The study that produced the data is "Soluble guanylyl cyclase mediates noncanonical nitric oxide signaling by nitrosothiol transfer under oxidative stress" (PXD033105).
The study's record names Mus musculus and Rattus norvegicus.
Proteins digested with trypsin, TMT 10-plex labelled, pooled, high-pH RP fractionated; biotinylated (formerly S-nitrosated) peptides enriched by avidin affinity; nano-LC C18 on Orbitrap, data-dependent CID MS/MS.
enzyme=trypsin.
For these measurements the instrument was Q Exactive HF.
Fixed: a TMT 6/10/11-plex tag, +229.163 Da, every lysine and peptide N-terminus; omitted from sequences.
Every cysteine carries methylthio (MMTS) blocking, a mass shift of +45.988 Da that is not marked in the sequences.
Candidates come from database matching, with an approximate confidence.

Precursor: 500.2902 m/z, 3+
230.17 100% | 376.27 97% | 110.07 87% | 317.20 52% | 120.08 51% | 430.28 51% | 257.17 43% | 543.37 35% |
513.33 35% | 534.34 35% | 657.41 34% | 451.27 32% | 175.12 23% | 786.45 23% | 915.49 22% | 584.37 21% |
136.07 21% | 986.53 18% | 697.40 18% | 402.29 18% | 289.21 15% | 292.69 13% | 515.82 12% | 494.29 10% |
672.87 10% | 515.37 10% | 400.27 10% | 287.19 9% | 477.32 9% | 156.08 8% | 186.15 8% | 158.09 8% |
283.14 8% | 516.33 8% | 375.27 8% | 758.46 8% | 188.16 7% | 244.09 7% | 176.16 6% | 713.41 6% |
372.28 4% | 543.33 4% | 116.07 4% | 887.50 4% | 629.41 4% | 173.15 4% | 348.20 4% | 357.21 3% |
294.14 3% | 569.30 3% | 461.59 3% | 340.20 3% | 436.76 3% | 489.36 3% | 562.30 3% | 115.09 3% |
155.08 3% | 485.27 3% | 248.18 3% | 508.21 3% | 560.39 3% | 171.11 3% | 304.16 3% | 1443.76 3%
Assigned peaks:
y1: 376.27
y2: 513.33
y2²⁺: 257.17
y3: 584.37
y3²⁺: 292.69
y4: 713.41
y4²⁺: 357.21
b1: 317.20
b2: 430.28
b3: 543.37
b4: 657.41
b5: 786.45
b6: 915.49
b7: 986.53
b8²⁺: 562.30
y4-H2O²⁺: 348.20
a1: 289.21
a2: 402.29
a3: 515.37
a4: 629.41
a5: 758.46
a6: 887.50
precursor-H2O³⁺: 494.29
internal-NE: 244.09
imm(H): 110.07
intact tag: 230.17
Possible identities: {"SLLNEEAHK": "near certain, 99%"}
Mods: only the fixed ones
Calculated monoisotopic mass: 1497.8557 Da
Backbone bonds with an ion: 8 of 8
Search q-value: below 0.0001
Protein: Aldehyde dehydrogenase, dimeric NADP-preferring (Aldh3a1, P11883)
Location: 432-440
Taxon: Rattus norvegicus
Order taken from the database: none